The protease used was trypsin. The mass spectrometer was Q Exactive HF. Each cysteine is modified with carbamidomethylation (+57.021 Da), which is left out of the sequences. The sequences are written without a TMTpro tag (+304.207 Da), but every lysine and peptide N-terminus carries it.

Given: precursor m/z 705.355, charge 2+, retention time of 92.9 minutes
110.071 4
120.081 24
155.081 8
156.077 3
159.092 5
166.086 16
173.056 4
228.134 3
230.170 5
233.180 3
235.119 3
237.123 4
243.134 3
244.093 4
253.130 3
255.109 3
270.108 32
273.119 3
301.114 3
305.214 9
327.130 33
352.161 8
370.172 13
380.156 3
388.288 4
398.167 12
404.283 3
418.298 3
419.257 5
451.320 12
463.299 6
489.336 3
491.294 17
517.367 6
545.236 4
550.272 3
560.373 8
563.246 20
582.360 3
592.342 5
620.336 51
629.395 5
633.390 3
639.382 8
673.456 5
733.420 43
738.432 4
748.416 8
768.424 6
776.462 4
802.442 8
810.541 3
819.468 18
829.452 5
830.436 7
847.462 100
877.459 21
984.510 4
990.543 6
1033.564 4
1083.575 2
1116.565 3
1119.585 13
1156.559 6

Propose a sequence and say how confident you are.
* WELNPGDGAF | 99%

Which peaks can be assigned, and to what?
y1+ (166.086) | y2+ (237.123) | y6+ (563.246) | b1+ (491.294) | b2+ (620.336) | b3+ (733.420) | b4+ (847.462) | b7+ (1116.565) | y6-H2O+ (545.236) | b4-H2O+ (829.452) | b4-NH3+ (830.436) | b6-NH3+ (984.510) | b8-NH3+ (1156.559) | a1+ (463.299) | a2+ (592.342) | a4+ (819.468) | internal PG (155.081) | internal GD (173.056) | internal LN (228.134) | internal EL (243.134) | internal DGA (244.093) | internal PGD (270.108) | internal GDGA (301.114) | internal PGDG (327.130) | internal PGDGA (398.167) | imm(F) (120.081) | imm(W) (159.092) | intact tag (305.214)

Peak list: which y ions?
y1, y2 and y6.